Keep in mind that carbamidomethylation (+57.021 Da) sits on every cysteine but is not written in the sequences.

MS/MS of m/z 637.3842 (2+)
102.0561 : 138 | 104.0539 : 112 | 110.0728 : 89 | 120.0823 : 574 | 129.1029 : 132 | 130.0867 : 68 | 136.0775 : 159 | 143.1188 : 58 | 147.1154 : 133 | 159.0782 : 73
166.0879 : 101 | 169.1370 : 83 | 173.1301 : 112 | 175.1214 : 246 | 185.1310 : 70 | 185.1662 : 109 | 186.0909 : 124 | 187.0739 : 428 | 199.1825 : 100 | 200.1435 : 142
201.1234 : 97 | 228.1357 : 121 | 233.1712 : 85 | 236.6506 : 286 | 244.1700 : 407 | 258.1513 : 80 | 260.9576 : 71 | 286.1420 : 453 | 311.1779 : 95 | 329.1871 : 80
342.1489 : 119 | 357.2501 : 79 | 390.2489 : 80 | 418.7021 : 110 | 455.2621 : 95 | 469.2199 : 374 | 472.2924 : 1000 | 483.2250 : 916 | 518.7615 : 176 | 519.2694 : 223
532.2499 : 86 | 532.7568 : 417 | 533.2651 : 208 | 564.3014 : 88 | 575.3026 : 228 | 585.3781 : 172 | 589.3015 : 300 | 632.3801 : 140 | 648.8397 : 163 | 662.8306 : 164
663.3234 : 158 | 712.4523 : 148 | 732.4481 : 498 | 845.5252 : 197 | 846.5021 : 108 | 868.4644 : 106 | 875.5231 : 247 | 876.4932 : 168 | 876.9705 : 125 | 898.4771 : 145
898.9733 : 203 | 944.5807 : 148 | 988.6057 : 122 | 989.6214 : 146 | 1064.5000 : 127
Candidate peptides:
#1 DAVLYLLEIPK (99%)
Molecular formula: C61H100N12O17
Mass error: +16.4 ppm
Share of listed intensity explained: 21%
Bonds covered: 7 of 10
Observed mass: 1272.754 Da
Termini: one end was not made by the enzyme
Marked peaks: 147.1154 = y1; 244.1700 = y2; 357.2501 = y3; 712.4523 = y6; 875.5231 = y7; 988.6057 = y8; 187.0739 = b2; 286.1420 = b3; 129.1029 = y1-18; 130.0867 = y1-17; 159.0782 = a2; 102.0561 = E immonium; 136.0775 = Y immonium

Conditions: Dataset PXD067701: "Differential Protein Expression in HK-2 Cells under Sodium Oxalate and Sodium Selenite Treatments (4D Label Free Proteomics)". The material is from Homo sapiens. Experimental condition: strain: HK-2; material: cells; treatment: sodium oxalate. Proteolysis: trypsin. Peptides were fragmented with HCD and the spectra were recorded on Q Exactive.